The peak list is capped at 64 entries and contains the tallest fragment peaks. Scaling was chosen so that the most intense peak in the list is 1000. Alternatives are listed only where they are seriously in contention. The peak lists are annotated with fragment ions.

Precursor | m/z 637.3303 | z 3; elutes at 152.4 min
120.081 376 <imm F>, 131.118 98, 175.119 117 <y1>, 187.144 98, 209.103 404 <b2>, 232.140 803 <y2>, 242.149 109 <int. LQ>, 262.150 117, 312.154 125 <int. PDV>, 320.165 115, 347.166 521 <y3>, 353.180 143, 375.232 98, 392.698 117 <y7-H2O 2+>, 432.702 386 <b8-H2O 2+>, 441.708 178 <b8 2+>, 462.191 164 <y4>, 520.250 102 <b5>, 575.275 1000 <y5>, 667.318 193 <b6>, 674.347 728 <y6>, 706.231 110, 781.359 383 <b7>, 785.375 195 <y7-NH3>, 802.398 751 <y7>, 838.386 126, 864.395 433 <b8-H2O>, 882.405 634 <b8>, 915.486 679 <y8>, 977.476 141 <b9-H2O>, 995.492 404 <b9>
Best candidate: AHPDVFNTLLQVLDDGR
ID confidence: near certain, 99%
Alternatives: none
Theoretical neutral mass: 1908.9694 Da
Precursor mass error: -0.2 ppm
Backbone bonds with an ion: 13 of 16
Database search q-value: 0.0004
Residues the ladder does not order: A1-H2, P3-V5

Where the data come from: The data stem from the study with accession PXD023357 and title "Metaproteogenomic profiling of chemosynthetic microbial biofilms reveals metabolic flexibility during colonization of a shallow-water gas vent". Sample details: organism: microbial mat metagenome (Epsilon- and Gammaproteobacteria); material: filamentous microbial biofilm; setting: shallow-water marine gas vent, about 3 m depth; extract: total protein, Laemmli buffer and urea, in-gel trypsin digest; method: label-free nanoLC-MS/MS, C18, Q Exactive HF, data-dependent acquisition. The proteins had been digested by trypsin.